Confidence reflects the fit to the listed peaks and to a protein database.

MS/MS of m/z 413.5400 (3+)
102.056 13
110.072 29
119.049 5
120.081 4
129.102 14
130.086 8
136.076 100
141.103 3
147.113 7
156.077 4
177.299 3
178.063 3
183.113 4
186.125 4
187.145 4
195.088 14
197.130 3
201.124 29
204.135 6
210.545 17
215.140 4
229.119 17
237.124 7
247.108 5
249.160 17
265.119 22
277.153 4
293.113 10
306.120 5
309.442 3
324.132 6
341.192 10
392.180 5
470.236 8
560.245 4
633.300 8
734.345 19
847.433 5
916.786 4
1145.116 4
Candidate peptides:
1. VEYLTYEGHK: 0.98
Mods: none
Theoretical neutral mass: 1237.5979 Da
Explained intensity: 85%
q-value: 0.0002
Interpreted peaks:
immonium E	102.056
immonium H	110.072
y1-H2O	129.102
y1-NH3	130.086
immonium Y	136.076
y1	147.113
internal-LT-CO	187.145
internal-GH	195.088
internal-LT-H2O	197.130
a2	201.124
internal-LT	215.140
b2	229.119
internal-TY-CO	237.124
internal-TY-H2O	247.108
internal-YL-CO	249.160
internal-TY	265.119
internal-YL	277.153
internal-EY	293.113
internal-EGH-H2O	306.120
internal-EGH	324.132
y3	341.192
b3	392.180
y4	470.236
y5	633.300
y6	734.345
y7	847.433

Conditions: The sample analysed here came from Cupriavidus necator H16. Sample details: strain: Re2058/pCB113 (derived from H16); material: promoter pull-down eluate from crude protein extract; medium: mineral salts medium with canola oil and urea; treatment: promoter DNA pull-down. Proteolysis was carried out with trypsin. These spectra were measured on Q Exactive HF. These are deconvoluted peaks, so an ion of higher charge, the precursor included, can appear at its 1+ m/z.